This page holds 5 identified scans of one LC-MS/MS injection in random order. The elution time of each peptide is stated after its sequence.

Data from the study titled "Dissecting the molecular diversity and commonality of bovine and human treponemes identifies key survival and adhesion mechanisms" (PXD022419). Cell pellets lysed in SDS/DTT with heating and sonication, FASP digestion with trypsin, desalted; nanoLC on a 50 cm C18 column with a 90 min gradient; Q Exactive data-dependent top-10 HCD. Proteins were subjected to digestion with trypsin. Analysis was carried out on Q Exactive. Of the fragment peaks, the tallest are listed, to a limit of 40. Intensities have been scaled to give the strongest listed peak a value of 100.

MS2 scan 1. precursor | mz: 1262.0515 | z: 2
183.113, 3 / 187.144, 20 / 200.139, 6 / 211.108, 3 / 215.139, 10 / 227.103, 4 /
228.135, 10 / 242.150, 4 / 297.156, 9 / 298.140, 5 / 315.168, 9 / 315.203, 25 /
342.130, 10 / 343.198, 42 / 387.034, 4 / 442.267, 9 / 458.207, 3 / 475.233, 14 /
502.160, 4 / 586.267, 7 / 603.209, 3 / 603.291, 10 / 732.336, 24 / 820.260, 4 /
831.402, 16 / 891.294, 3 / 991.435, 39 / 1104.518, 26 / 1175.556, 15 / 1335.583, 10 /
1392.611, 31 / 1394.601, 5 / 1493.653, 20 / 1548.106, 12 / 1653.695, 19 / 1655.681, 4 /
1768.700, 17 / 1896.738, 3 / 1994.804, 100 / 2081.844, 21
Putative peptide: TIQVSPEDC[+57.0215]TGC[+57.0215]ALC[+57.0215]VEQC[+57.0215]PAK
Match confidence: near certain, 99%
Explained peaks:
315.203 → y3+
475.233 → y4+
603.291 → y5+
732.336 → y6+
831.402 → y7+
991.435 → y8+
1104.518 → y9+
1175.556 → y10+
1335.583 → y11+
1392.611 → y12+
1493.653 → y13+
1653.695 → y14+
1768.700 → y15+
1994.804 → y17+
2081.844 → y18+
215.139 → b2+
343.198 → b3+
442.267 → b4+
200.139 → y2-H2O+
458.207 → y4-NH3+
586.267 → y5-NH3+
187.144 → a2+
227.103 → internal PE
228.135 → internal QV
242.150 → internal IQ
297.156 → internal QVS-H2O
315.168 → internal QVS
342.130 → internal PED
502.160 → internal PEDC[+57.0215]
603.209 → internal PEDC[+57.0215]T
Elution time: 47.4 minutes

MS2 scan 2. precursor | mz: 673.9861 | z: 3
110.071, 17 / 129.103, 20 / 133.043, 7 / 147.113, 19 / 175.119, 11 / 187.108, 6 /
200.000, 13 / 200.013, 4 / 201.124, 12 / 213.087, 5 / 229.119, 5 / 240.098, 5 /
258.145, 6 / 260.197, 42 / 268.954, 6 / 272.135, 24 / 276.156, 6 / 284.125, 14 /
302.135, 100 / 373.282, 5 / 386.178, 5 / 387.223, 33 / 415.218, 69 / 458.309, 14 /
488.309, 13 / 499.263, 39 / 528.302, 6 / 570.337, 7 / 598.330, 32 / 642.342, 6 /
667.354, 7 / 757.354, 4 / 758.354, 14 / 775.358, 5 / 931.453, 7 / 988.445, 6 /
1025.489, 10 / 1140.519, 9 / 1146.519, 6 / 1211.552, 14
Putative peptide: RN[+0.9840]NLVC[+57.0215]TETGVQQQDEK
Match confidence: very likely, 90%
Alternatives: RNN[+0.9840]LVC[+57.0215]TETGVQQQDEK (long shot, 10%)
Explained peaks (best match):
147.113 → y1+
276.156 → y2+
775.358 → y6+
931.453 → y8+
272.135 → b2+
386.178 → b3+
499.263 → b4+
598.330 → b5+
758.354 → b6+
988.445 → b8+
1146.519 → b10+
129.103 → y1-H2O+
258.145 → y2-H2O+
757.354 → y6-H2O+
570.337 → a5+
133.043 → Imm-C(cam)
Elution time: 29.7 minutes

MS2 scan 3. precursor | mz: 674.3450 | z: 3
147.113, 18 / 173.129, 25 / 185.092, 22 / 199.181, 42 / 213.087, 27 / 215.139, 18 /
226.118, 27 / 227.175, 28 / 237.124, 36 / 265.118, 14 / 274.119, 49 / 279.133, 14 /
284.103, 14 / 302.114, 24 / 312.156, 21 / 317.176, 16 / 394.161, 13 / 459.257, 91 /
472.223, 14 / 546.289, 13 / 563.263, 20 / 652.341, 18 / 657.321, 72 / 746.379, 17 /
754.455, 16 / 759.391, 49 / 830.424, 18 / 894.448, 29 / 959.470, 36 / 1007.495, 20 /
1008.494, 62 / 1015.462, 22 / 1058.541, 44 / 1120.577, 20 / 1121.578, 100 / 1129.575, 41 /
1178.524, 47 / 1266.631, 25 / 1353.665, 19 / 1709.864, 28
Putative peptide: N[+0.9840]PVSVAVSHAVEAPVSEEAK
Match confidence: very likely, 90%
Explained peaks:
147.113 → y1+
563.263 → y5+
759.391 → y7+
830.424 → y8+
959.470 → y9+
1058.541 → y10+
1129.575 → y11+
1266.631 → y12+
1353.665 → y13+
1709.864 → y17+
213.087 → b2+
312.156 → b3+
185.092 → a2+
Elution time: 51.9 minutes

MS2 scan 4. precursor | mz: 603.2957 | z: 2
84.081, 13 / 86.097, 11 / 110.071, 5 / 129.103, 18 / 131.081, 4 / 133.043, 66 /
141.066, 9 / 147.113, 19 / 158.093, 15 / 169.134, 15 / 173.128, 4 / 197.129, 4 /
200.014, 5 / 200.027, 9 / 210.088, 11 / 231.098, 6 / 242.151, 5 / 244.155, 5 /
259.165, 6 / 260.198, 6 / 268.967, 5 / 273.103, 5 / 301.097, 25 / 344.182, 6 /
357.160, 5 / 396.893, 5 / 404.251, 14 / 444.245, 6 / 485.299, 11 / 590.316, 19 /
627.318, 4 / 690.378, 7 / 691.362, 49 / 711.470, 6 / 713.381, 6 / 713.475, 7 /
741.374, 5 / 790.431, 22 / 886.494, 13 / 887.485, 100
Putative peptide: GTC[+57.0215]PVTGQ[+0.9840]TGVK
Match confidence: near certain, 98%
Explained peaks:
147.113 → y1+
404.251 → y4+
590.316 → y6+
691.362 → y7+
790.431 → y8+
887.485 → y9+
444.245 → y9++
129.103 → y1-H2O+
141.066 → b2-H2O+
301.097 → b3-H2O+
131.081 → a2+
169.134 → internal PV-CO
197.129 → internal PV
231.098 → internal Q[+0.9840]T
357.160 → internal C[+57.0215]PV
84.081 → Imm-K-NH3
133.043 → Imm-C(cam)
Elution time: 24.0 minutes

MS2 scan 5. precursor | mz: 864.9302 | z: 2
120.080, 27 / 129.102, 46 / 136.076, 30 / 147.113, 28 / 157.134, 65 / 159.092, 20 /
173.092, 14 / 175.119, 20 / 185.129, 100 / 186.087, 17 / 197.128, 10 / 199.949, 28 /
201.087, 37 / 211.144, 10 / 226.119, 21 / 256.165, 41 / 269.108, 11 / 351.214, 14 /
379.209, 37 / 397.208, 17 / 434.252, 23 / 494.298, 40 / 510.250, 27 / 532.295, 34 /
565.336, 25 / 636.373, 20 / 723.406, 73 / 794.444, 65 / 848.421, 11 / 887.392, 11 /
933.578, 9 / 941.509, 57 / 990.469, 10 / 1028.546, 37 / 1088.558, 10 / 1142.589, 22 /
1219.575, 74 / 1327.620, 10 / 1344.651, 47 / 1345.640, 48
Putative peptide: ALAESDNSFASAASFIK
Match confidence: near certain, 99%
Explained peaks:
147.113 → y1+
494.298 → y4+
565.336 → y5+
636.373 → y6+
723.406 → y7+
794.444 → y8+
941.509 → y9+
1028.546 → y10+
1142.589 → y11+
1344.651 → y13+
185.129 → b2+
256.165 → b3+
129.102 → y1-H2O+
1327.620 → y13-NH3+
157.134 → a2+
173.092 → internal AE-CO
201.087 → internal AE
120.080 → Imm-F
Elution time: 59.0 minutes